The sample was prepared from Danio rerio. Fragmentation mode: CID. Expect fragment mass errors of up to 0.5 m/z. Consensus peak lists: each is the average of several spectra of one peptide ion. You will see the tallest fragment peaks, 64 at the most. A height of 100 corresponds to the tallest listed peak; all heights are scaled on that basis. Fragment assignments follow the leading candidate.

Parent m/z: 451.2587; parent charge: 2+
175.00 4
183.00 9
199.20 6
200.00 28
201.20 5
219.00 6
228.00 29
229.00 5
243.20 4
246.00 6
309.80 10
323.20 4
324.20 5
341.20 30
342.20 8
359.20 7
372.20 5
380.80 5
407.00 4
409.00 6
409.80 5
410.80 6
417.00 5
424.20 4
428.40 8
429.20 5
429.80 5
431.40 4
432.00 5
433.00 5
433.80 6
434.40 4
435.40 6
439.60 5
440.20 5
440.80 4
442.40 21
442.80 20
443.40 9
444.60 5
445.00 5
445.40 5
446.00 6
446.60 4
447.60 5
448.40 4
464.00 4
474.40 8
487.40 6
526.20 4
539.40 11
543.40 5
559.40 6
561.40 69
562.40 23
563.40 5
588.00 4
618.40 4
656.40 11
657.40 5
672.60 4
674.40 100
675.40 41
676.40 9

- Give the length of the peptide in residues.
  Peptide length = 8 residues.

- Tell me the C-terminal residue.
  R, arginine.

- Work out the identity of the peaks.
  674.40 y(6)
561.40 y(5)
675.40 y(6) 13C
341.20 b(3)
228.00 b(2)
200.00 a(2)
562.40 y(5) 13C
442.40 precursor-H2O++
656.40 b(6)
474.40 y(4)
428.40 b(4)
359.20 y(3)
324.20 b(3)-NH3
175.00 y(1)
323.20 b(3)-H2O

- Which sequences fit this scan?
  NLLSDIAR - 0.99